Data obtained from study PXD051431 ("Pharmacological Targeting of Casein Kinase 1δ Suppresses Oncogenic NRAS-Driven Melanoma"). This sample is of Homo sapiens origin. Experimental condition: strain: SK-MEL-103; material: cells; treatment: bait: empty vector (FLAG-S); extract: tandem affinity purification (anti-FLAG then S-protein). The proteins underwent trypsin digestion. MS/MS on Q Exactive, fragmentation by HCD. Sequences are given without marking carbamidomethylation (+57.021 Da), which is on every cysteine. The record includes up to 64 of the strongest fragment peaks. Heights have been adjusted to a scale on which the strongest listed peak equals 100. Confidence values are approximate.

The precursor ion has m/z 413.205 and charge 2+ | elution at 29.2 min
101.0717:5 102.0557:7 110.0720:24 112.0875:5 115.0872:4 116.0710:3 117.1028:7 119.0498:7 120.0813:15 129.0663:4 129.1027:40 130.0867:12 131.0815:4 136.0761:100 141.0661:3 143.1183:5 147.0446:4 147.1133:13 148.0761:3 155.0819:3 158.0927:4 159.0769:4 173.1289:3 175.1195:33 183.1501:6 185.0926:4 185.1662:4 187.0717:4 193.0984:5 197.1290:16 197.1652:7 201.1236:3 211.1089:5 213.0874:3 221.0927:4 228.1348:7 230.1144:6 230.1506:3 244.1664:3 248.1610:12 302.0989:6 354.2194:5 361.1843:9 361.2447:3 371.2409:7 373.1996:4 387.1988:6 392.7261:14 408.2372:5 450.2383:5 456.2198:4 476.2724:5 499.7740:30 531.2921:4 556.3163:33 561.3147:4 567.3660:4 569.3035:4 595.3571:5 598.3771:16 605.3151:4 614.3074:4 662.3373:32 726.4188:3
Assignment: YGEDLTK
Match probability: 0.99
Modified residues: none; Formula: C36H56N8O14; Calculated monoisotopic mass: 824.3916 Da; Intensity explained: 40%; Backbone bonds with an ion: 6 of 6; Protein match: Reticulocalbin-1 (RCN1, Q15293); Protein positions: 320-326; Organism: Homo sapiens; Specificity: one end was not made by the enzyme; Order not fixed by the main ion series: none
Peak identities: imm. E 102.0557, y1-H2O 129.1027, y1-NH3 130.0867, imm. Y 136.0761, y1 147.1133, a2 193.0984, b2 221.0927, y2-H2O 230.1506, y2 248.1610, int(GED) 302.0989, y3 361.2447, y4 476.2724, y5 605.3151, y6 662.3373